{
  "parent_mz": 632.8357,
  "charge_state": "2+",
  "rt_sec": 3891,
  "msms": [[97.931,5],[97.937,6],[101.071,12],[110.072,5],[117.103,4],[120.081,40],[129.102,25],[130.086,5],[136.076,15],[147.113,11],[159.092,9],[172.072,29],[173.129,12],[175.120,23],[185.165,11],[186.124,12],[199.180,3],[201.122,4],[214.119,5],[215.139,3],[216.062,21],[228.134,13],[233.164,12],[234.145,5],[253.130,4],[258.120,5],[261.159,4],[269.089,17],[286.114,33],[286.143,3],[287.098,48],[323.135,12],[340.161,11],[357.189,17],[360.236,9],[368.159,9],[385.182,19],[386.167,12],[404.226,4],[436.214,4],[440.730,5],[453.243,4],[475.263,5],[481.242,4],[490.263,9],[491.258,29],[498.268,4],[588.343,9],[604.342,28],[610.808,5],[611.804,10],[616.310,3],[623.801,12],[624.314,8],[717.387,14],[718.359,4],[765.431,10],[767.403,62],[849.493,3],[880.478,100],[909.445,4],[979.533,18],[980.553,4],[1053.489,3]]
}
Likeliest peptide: GNNVLYISTQR (confident)
Mods: none
Molecular formula: C54H89N17O18
Monoisotopic mass: 1263.6571 Da
Cleavages seen: 8 of 10
Measured neutral mass: 1263.657 Da
Residues whose order the peaks leave open: G1-N2, T9-Q10
Assignments: imm. Q 101.071 | imm. Y 136.076 | b2 172.072 | int(IS-CO) 173.129 | y1 175.120 | int(NV-CO) 186.124 | int(IS) 201.122 | int(NV) 214.119 | a3 258.120 | b3-NH3 269.089 | b3 286.114 | a4 357.189 | b4-NH3 368.159 | b4 385.182 | y3 404.226 | b5-NH3 481.242 | int(NVLY) 490.263 | y4 491.258 | b5 498.268 | y5 604.342 | y6 767.403

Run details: The biological source of the sample is Nematostella vectensis. The digest was prepared with trypsin. How were the spectra acquired? On Q Exactive, using HCD.